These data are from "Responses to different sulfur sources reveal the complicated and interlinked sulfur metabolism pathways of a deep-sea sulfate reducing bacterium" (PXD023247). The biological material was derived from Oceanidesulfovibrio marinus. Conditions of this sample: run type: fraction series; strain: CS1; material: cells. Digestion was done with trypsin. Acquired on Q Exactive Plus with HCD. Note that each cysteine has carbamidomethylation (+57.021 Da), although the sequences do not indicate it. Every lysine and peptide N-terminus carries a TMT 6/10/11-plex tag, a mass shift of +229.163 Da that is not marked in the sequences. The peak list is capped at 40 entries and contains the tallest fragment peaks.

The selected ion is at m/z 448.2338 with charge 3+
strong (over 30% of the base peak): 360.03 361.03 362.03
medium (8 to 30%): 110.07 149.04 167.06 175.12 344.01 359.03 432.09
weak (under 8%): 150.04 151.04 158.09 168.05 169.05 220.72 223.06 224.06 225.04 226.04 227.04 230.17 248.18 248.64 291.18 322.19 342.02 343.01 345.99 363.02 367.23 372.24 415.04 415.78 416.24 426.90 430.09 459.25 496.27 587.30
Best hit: HELM[Oxidation]QHFR (0.90)
Mods: oxidation on M4
Molecular formula: C56[13C]4H92N17[15N]O15S
Calculated monoisotopic mass: 1341.6815 Da
Precursor mass error: -1.4 ppm
Share of listed intensity explained: 11%
Source protein: Ribosomal RNA large subunit methyltransferase E (rlmE, A0A6P1ZIQ4)
Taxon: Oceanidesulfovibrio marinus
Observed mass: 1341.680 Da
Explained peaks:
110.07  immonium H
175.12  y1
496.27  b2
230.17  tag ion
367.23  b1
459.25  y3
248.64  b2(2+)
426.90  precursor-CH4SO(3+)
158.09  y1-NH3
322.19  y2
587.30  y4